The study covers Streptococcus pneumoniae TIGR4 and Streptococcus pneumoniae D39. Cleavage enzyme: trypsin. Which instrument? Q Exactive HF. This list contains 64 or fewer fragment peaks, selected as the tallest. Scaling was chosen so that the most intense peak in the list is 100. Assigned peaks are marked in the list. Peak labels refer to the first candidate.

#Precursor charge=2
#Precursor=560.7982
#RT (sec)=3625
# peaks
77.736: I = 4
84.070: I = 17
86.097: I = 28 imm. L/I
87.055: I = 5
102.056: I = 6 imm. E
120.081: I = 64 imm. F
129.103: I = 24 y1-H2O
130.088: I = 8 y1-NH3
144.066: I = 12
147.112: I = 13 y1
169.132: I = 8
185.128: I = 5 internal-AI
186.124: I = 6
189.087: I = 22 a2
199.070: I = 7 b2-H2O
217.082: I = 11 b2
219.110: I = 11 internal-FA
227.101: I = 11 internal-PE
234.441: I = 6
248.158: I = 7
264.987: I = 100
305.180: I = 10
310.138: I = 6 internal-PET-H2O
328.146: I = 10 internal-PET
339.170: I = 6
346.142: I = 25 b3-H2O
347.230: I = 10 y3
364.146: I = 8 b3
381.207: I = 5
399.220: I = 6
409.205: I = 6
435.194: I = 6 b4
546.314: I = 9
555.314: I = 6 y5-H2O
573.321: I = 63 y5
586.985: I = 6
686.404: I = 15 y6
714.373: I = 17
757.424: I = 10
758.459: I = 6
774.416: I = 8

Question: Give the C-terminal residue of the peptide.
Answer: Lysine (K).

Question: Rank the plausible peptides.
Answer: DTFAIPETVK
Confidence: very high

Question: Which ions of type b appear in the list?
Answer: b2, b3 and b4.

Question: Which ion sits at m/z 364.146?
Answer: m/z 364.146 is identified as b3, representing the first 3 residues (DTF), charge 1+.

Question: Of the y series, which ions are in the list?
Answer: y1, y3, y5 and y6.